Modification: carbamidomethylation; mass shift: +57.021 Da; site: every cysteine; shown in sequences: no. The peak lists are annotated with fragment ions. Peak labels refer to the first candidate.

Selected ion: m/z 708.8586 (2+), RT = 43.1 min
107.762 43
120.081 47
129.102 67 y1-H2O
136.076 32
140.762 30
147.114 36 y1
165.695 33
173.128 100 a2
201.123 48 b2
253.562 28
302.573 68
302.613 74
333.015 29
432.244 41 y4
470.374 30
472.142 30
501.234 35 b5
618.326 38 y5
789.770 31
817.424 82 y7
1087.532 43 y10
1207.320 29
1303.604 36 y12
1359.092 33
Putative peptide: ISEGNVAQWGEVK
Estimated confidence: 99%
Chemical formula: C62H97N17O21 | Explained intensity: 50% | Backbone bonds with an ion: 8 of 12 | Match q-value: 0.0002 | From protein: RNA polymerase II degradation factor 1 (ASPBRDRAFT_117017, A0A1L9UWI9) | Species: Aspergillus brasiliensis

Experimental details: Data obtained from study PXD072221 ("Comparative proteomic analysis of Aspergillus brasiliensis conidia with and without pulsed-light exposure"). The specimen is from Aspergillus brasiliensis CBS 101740. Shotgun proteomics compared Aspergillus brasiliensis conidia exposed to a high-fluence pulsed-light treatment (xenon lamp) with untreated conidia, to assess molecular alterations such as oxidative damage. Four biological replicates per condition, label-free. Conditions of this sample: strain: CBS 101740; material: conidia; treatment: untreated control; dose: 0 J/cm2. Proteins were subjected to digestion with trypsin. Instrument used: Q Exactive HF.